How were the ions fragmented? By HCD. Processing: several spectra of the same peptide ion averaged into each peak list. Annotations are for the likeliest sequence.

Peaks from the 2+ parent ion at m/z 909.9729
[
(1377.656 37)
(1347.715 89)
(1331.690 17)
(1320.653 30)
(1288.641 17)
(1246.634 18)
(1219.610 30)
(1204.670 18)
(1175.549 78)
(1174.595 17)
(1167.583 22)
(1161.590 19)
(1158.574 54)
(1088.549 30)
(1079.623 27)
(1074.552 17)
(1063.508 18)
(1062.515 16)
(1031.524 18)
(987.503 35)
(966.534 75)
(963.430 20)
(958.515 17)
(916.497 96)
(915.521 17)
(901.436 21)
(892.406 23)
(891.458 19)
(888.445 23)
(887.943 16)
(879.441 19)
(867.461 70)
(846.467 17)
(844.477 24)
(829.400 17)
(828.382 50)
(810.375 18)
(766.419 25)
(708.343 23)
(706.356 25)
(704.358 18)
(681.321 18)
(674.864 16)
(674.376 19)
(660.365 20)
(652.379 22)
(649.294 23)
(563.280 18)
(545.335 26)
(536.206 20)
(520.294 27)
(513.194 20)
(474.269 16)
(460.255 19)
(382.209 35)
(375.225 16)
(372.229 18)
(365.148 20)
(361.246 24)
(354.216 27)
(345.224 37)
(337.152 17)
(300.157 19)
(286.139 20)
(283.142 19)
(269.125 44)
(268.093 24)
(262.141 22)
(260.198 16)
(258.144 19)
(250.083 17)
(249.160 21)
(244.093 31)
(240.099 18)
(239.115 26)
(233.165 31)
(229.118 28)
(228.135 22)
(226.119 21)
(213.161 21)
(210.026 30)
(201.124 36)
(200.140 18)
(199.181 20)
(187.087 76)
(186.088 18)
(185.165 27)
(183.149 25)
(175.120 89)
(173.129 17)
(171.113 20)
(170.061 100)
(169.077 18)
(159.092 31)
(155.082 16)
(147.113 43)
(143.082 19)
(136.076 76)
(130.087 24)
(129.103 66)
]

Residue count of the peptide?
Residues: 16.

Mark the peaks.
y1 +K (147.113); y2 +L (260.198); y3 +T (361.246); y6 +GAY (652.379); y7 +N (766.419); y8 +T (867.461); y9 +V (966.534); y10 +I (1079.623); y13 +PGN (1347.715); y13^2 (674.376); b10 (1167.583); y1-H2O (129.103); y1-NH3 (130.087); internal-PGN (269.125); internal-QPG (283.142); internal-PGNI (382.209); imm Y (136.076); imm W (159.092)

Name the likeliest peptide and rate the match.
WT[+56.0262]QPGNIVTNGAYTLK 99%